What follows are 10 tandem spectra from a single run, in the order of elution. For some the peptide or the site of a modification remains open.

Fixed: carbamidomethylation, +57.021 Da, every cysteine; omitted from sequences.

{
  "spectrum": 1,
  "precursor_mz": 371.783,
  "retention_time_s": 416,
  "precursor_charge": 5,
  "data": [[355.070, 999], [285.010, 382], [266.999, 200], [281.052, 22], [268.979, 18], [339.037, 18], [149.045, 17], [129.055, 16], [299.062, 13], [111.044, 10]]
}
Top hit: not identified

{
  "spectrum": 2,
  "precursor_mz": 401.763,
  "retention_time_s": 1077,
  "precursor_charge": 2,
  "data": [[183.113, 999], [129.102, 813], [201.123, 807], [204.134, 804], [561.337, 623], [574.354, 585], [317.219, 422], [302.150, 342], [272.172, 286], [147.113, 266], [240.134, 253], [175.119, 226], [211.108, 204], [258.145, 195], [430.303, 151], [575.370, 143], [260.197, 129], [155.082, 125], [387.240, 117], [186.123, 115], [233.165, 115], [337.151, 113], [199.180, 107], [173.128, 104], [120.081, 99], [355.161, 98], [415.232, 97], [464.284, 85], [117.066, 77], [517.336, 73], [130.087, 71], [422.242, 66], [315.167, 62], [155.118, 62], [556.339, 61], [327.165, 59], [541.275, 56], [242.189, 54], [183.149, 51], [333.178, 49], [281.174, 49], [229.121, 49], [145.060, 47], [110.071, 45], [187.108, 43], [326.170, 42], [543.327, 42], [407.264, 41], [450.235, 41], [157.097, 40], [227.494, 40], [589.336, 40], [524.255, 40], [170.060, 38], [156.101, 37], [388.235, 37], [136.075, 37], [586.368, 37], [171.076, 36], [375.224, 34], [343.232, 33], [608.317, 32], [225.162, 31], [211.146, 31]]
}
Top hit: LKPGFLK
Probability correct: 0.60
Other possibilities: another sequence or form, probability 0.40
Identified fragments:
129.102	y1-H2O
561.337	y5
272.172	b5^2
147.113	y1
260.197	y2
120.081	immonium F
464.284	y4
130.087	y1-NH3
242.189	b2
281.174	y5^2
543.327	b5
407.264	y3
225.162	b2-NH3

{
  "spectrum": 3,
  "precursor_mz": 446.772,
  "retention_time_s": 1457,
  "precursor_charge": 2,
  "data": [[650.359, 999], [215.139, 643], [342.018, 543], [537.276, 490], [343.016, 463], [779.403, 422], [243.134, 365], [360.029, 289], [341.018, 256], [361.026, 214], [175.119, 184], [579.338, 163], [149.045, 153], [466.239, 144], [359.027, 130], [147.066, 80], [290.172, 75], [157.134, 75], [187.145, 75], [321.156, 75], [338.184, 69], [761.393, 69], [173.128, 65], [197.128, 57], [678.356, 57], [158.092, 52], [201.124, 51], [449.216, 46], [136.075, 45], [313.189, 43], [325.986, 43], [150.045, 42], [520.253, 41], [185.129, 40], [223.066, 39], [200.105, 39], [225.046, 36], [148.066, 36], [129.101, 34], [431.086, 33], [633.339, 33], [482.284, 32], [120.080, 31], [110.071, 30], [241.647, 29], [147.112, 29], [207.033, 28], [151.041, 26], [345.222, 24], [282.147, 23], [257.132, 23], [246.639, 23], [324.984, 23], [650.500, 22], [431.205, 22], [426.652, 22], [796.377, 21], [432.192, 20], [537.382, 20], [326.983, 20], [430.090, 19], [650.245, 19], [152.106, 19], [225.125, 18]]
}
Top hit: LSLPHGIR
Probability correct: 0.65
Other possibilities: another sequence or form, probability 0.35
Identified fragments:
175.119	y1
579.338	y5
290.172	y5^2
173.128	a2
158.092	y1-NH3
201.124	b2
482.284	y4
110.071	immonium H
241.647	y4^2
345.222	y3

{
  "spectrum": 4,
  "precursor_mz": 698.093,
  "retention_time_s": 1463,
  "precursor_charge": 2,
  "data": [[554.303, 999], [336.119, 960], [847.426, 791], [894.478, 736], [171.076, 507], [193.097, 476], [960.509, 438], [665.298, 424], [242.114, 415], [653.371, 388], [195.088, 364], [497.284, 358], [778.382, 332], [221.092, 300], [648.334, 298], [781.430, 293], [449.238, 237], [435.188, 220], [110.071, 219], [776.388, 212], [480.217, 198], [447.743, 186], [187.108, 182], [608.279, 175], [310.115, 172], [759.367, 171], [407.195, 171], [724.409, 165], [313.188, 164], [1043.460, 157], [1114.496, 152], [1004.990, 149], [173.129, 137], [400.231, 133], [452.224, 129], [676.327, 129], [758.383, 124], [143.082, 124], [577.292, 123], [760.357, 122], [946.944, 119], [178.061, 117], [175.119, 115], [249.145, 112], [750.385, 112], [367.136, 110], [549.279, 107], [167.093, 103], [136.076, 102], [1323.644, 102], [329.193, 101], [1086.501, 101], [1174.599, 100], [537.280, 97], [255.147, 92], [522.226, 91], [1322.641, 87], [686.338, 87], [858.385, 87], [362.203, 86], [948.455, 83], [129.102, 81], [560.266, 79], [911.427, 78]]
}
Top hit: unassigned
Several fragments fit a peptide of similar m/z: GYDVIAQAQSGTGK/2 at m/z 697.85, with b2 221.092, b3 336.119, y4 362.203, b4 435.188, y5 449.238, y6 577.292, y7 648.334, y8 776.388, y9 847.426, y10 960.509, y12 1174.599

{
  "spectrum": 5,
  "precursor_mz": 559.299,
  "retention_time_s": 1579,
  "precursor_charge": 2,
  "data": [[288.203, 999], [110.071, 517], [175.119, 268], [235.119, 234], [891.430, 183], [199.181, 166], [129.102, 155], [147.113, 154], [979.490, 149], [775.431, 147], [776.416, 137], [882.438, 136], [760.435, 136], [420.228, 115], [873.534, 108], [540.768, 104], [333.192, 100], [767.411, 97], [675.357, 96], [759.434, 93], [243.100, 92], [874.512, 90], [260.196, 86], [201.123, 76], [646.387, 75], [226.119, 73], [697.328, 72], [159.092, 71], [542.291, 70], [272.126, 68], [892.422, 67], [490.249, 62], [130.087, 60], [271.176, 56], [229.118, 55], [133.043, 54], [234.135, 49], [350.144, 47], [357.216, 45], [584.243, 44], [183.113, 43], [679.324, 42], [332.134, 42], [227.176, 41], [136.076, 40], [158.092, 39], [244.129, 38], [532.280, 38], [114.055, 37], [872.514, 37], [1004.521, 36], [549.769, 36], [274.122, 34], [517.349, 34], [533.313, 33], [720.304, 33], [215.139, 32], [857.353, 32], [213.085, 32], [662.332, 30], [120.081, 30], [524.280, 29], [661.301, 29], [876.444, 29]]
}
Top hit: IIDTPQFQR
Probability correct: 0.75
Other possibilities: another sequence or form, probability 0.25
Identified fragments:
175.119	y1
891.430	y7
199.181	a2
776.416	y6
675.357	y5
227.176	b2
158.092	y1-NH3
1004.521	y8
120.081	immonium F

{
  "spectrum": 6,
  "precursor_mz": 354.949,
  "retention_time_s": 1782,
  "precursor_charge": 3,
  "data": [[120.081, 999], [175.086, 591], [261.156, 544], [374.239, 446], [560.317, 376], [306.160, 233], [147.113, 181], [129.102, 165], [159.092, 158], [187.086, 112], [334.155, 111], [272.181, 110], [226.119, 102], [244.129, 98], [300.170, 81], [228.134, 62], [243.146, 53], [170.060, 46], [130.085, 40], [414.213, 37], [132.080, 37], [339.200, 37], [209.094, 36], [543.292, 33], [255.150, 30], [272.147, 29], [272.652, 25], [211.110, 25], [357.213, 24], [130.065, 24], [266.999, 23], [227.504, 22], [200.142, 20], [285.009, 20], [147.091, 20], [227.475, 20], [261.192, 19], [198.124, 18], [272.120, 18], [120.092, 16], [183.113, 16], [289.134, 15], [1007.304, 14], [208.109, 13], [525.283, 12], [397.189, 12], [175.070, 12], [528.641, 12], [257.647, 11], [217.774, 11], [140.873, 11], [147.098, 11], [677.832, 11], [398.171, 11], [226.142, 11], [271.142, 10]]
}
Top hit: no peptide assigned

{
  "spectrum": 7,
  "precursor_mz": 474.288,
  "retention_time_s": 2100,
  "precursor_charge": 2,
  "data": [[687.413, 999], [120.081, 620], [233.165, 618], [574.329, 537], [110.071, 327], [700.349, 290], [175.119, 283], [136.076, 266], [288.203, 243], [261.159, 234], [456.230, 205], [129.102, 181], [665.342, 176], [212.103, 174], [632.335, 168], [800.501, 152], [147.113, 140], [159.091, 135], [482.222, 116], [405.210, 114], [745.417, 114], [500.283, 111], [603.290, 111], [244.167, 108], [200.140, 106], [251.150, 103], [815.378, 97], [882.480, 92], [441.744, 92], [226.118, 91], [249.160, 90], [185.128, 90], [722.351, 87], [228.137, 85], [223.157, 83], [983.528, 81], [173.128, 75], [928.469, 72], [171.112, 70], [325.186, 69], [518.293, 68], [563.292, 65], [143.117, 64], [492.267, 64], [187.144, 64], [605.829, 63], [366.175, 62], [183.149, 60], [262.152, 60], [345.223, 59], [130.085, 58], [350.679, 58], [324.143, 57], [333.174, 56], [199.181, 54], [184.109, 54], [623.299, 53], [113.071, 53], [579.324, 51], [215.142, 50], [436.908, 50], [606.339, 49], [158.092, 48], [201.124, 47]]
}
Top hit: no confident match
Several fragments fit a peptide of similar m/z: LPNLTHLNLSGNK/3 at m/z 474.27, with y1 147.113, b3 325.186, y4 405.210, y5 518.293, y6 632.335, y7 745.417, y8 882.480, y9 983.528

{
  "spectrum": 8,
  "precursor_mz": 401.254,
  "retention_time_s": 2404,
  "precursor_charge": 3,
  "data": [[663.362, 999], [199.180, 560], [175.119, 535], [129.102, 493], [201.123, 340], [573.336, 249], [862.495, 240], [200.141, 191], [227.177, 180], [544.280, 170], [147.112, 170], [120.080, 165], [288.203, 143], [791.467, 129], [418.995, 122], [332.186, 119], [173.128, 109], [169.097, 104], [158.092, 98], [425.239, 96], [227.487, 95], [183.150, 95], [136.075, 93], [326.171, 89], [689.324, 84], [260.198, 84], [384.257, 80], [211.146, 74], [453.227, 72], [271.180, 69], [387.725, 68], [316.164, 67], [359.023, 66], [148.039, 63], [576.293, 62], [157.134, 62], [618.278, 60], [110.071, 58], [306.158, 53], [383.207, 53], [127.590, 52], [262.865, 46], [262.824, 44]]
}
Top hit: ILIAKPIMFR
Probability correct: 0.95
Identified fragments:
663.362	y5
199.180	a2
175.119	y1
862.495	y7
200.141	internal AK
227.177	b2
120.080	immonium F
791.467	y6
332.186	y5^2
158.092	y1-NH3
453.227	y3
387.725	y6-NH3^2

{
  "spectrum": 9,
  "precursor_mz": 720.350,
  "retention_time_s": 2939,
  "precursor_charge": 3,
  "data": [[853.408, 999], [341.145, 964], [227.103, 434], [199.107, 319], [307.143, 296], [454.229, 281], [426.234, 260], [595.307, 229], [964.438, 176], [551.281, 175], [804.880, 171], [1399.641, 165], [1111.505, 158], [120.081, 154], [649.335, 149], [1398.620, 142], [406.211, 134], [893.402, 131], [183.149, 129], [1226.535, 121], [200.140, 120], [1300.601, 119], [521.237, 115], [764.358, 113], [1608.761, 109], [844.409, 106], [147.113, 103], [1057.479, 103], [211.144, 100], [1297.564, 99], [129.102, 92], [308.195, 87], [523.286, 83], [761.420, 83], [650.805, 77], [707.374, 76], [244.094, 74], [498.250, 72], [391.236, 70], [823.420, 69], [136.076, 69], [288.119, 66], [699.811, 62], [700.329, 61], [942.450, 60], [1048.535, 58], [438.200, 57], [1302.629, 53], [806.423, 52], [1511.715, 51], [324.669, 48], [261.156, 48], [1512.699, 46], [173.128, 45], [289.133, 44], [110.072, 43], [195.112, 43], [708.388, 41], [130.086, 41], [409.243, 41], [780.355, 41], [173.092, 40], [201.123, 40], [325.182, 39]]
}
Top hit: unknown

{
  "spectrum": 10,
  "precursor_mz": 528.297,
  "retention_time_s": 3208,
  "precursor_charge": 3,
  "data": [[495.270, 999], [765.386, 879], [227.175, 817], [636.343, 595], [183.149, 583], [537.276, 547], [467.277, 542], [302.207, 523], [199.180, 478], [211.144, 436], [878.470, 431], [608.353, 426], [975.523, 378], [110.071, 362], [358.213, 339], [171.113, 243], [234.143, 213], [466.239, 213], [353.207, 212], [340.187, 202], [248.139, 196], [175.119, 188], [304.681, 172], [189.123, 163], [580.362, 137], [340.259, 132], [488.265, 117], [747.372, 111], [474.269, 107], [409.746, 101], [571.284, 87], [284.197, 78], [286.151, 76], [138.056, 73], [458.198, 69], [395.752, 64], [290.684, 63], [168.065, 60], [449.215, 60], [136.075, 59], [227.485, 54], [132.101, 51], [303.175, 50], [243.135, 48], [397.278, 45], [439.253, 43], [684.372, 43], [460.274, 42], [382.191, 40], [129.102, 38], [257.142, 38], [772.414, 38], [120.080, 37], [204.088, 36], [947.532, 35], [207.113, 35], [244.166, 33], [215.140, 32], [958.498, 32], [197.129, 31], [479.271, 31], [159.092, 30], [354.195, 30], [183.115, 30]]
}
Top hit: no confident match

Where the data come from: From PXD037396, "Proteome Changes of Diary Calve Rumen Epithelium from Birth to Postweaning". Sample organism: Bos taurus. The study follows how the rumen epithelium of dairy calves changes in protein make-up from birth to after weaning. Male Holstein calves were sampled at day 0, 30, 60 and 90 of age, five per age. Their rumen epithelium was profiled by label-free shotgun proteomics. Peptides were produced with trypsin as the protease. The fragmentation method was HCD, and the measurements were made on Q Exactive HF.